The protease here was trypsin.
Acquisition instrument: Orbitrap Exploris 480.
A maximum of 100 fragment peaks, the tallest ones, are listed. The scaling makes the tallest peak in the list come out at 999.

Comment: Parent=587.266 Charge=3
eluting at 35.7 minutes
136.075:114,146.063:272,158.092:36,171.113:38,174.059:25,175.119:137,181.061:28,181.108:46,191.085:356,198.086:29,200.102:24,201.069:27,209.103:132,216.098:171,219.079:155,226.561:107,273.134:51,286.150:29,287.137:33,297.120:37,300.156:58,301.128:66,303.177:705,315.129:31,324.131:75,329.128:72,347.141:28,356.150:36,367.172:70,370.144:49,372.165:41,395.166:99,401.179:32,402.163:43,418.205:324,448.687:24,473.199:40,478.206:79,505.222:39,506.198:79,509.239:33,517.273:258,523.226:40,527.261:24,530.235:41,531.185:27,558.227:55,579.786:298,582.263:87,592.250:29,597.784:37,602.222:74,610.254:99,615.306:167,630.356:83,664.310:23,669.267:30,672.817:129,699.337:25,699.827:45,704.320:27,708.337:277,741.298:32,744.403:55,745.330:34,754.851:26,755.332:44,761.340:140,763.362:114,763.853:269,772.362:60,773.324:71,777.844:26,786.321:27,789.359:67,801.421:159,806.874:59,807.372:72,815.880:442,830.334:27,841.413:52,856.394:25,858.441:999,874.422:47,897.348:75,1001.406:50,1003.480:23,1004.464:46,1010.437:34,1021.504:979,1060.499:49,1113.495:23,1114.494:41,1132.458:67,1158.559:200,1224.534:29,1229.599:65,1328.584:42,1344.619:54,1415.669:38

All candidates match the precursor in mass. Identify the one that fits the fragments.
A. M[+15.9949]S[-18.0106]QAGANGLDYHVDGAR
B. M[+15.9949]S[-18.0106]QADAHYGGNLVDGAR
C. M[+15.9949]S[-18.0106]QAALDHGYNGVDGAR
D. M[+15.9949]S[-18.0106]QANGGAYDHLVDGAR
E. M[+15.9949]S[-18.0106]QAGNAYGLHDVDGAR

The answer is B. Matched b and y ions stand at 10 for A, 22 for B, 10 for C, 11 for D and 10 for E.

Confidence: 0.90
Annotated peaks: 858.441 -> y9, 1021.504 -> y10, 303.177 -> y3, 418.205 -> y4, 579.786 -> y11++, 708.337 -> y14++, 763.853 -> y15-NH3++, 517.273 -> y5, 1158.559 -> y11, 615.306 -> y12++, 801.421 -> y8, 175.119 -> y1, 209.103 -> internal-AH, 672.817 -> y13++, 136.075 -> Y immonium, 763.362 -> y15-H2O++, 395.166 -> internal-ADAH, 630.356 -> y6, 324.131 -> internal-DAH, 602.222 -> b6, 807.372 -> y16++ M+1, 301.128 -> internal-HY, 1229.599 -> y12, 772.362 -> y15++, 806.874 -> y16++, 744.403 -> y7, 1344.619 -> y13, 841.413 -> y9-NH3, 273.134 -> internal-HY-CO, 370.144 -> b7++, 181.108 -> internal-AH-CO, 699.827 -> y14-NH3++, 372.165 -> internal-AHY, 1415.669 -> y14, 158.092 -> y1-NH3, 401.179 -> y4-NH3, 315.129 -> internal-QAD, 198.086 -> internal-S[-18.0106]Q, 286.150 -> y3-NH3, 531.185 -> b5, 699.337 -> y14-H2O++, 200.102 -> internal-QA, 664.310 -> y13-NH3++